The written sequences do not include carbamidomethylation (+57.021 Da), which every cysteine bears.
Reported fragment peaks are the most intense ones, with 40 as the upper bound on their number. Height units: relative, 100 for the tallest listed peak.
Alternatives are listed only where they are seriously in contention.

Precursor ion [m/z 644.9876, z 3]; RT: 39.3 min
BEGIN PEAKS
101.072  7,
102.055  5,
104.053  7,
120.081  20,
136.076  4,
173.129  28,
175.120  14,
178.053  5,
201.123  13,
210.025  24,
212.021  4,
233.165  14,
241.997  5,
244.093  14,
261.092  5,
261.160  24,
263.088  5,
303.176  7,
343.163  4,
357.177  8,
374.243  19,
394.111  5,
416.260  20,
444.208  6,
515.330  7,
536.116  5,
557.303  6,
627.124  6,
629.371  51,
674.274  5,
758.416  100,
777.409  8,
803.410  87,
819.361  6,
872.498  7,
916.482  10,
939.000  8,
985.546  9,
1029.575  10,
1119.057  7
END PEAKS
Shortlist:
#1 TVQDIMMENIENVLQR (99%)
Modifications: none; Monoisotopic mass: 1931.9445 Da; Mass error: -1.8 ppm; Cleavages seen: 10 of 15; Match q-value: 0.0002; Source protein: Vesicle-associated membrane protein, putative (ACA1_276490, L8GS45); Location: 123-138; Organism: Acanthamoeba castellanii; Precursor neutral mass: 1931.941 Da
Fragment annotation: y6 758.416, y5 629.371, a2 173.129, y3 416.260, int(QD) 244.093, y1 175.120, b2 201.123, y8 985.546, int(QDI) 357.177, y4 515.330, immonium M 104.053, y2 303.176, immonium Q 101.072, b4 444.208, b7 819.361, immonium E 102.055, int(MM) 263.088, int(ME) 261.092, int(VQD) 343.163

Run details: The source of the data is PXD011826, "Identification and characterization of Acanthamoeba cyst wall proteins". Taxonomy: Acanthamoeba castellanii str. Neff. Digestion: trypsin.